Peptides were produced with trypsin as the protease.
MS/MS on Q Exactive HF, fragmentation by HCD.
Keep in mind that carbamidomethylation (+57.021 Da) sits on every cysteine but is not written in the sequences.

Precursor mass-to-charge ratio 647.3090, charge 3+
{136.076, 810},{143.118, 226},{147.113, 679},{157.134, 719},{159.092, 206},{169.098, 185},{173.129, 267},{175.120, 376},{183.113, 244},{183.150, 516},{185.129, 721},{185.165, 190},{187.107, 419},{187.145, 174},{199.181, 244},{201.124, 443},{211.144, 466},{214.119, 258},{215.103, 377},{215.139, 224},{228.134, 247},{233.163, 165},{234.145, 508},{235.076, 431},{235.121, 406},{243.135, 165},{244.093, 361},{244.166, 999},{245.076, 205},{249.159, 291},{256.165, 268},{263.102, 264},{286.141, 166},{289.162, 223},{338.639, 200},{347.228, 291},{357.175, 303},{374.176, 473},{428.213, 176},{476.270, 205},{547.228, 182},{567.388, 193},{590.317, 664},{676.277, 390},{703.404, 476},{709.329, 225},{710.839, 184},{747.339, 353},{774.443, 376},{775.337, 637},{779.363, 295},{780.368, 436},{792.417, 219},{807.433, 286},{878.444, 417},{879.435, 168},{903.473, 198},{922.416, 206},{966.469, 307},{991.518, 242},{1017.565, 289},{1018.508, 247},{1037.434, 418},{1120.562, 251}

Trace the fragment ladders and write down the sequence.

The precursor at m/z 647.3090 with charge 3+ has a neutral mass of 1938.905 Da.

y series, C-terminal end first, starting from the mass of water plus a proton (19.018):
y1 147.113: +128.095 = K
y2 234.145: +87.032 = S
y3 347.228: +113.083 = L/I
y4 476.270: +129.042 = E
y5 590.317: +114.047 = N
y6 703.404: +113.087 = L/I
y7 774.443: +71.039 = A
y8 903.473: +129.030 = E
y9 1018.508: +115.035 = D
Final y -> MH+: 921.40 = a gap that this step does not resolve

From a start of one proton (1.007), the b ions read from the N-terminal end:
b? 547.228: +546.221 = a gap that this step does not resolve
b? 676.277: +129.049 = E
b? 775.337: +99.060 = V
b? 922.416: +147.079 = F
b? 1037.434: +115.018 = D

From these steps alone: <546.221>EVFDEALNELSK. Read L as L or I.

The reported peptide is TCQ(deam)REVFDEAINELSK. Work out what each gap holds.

546.221: TC(cam)Q(deam)R, 546.222 by calculation
Whole peptide: calculated 1938.899 Da, measured 1938.905.

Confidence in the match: 95%
Peaks accounted for: 147.113 y1, 590.317 y5, 775.337 b6, 234.145 y2, 703.404 y6, 1037.434 b8, 676.277 b5, 774.443 y7, 357.175 INE internal, 347.228 y3, 1018.508 y9, 922.416 b7, 476.270 y4, 338.639 b5^2+, 903.473 y8, 547.228 b4, 428.213 EAIN internal